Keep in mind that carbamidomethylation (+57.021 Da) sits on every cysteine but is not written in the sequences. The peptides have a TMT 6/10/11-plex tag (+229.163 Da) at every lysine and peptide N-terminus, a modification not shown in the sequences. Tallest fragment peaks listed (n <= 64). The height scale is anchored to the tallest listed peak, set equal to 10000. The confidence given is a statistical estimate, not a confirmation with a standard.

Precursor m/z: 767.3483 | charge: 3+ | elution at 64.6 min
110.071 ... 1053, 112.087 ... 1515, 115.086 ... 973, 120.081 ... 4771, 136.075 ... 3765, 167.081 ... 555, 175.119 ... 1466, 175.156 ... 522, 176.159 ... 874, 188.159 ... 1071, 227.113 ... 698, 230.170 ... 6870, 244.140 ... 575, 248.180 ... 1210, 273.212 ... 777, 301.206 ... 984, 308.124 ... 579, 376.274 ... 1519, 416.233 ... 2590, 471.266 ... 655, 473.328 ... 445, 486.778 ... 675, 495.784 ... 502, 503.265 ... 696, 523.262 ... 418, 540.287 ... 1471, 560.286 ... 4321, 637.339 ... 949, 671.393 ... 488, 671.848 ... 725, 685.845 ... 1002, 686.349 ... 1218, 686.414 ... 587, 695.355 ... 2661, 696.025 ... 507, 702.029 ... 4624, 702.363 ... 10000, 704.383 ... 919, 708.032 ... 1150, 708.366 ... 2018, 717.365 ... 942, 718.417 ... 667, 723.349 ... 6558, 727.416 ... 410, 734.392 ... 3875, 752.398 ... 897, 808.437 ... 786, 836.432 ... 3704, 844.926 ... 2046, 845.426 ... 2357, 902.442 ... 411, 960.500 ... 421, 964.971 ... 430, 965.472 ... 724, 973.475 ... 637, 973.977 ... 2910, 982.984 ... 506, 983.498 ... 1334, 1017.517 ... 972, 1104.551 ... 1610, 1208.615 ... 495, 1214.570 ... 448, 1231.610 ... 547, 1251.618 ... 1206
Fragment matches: 175.119 [y1 +R], 301.206 [b1 +A], 416.233 [b2 +D], 503.265 [b3 +S], 560.286 [b4 +G], 723.349 [b5 +Y], 836.432 [b6 +L], 983.498 [b7 +F], 685.845 [b11 2+], 244.140 [y2-H3PO4], 471.266 [y4-H3PO4], 273.212 [a1], 695.355 [a5], 808.437 [a6], 308.124 [int SGY], 112.087 [imm(R-NH3)], 120.081 [imm(F)], 136.075 [imm(Y)], 230.170 [tag ion], 686.349 [b11 2+ isotope]
Best candidate: ADSGYLFSGSRPPS[+79.9663]QVS[+79.9663]R
P(correct): 0.50
Lower-ranked matches: ADSGYLFSGS[+79.9663]RPPSQVS[+79.9663]R, 0.30; ADSGYLFS[+79.9663]GSRPPSQVS[+79.9663]R, 0.15
The peaks do not settle the modification site.

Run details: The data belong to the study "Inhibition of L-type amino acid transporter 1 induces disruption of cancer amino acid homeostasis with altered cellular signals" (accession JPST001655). The sample analysed here came from Homo sapiens. Conditions of this sample: material: biliary tract cancer cells; strain: KKU-213; time: 30 min; extract: Fe(III)-IMAC phosphopeptide enrichment. The peptides result from digestion with trypsin. Recorded on Q Exactive.